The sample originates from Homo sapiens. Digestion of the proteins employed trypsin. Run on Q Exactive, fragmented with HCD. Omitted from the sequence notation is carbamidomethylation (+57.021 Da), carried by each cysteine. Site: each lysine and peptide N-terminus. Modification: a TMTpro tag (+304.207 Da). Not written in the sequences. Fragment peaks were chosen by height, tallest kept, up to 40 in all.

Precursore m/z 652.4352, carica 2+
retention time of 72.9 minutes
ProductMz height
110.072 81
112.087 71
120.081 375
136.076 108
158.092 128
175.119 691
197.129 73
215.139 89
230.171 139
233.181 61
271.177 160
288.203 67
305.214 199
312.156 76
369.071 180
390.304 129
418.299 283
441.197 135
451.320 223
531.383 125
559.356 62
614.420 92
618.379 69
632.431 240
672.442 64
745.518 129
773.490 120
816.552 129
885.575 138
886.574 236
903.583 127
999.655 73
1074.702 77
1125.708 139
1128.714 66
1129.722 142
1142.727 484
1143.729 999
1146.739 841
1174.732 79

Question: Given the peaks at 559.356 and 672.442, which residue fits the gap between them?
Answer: Between the peaks lies a gap of 113.086, matching leucine or isoleucine (L/I), for which the residue mass is 113.084.

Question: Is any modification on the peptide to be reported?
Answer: The answer is no.

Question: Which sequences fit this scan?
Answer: LLTLASILR
Match confidence: firm
Close rivals: nothing close

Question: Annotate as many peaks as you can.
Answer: 112.09 immonium R-NH3; 158.09 y1-NH3; 175.12 y1; 271.18 y2-NH3; 288.20 y2; 305.21 tag ion; 390.30 a1; 418.30 b1; 531.38 b2; 559.36 y5; 614.42 b3-H2O; 632.43 b3; 672.44 y6; 745.52 b4; 773.49 y7; 816.55 b5; 885.58 b6-H2O; 886.57 y8; 903.58 b6

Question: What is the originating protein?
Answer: Heme-binding protein 2 (HEBP2, Q9Y5Z4), residues 155 to 163.

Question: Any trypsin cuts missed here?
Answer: Missed cleavages: none.

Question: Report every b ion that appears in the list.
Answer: b1, b2, b3, b4, b5 and b6.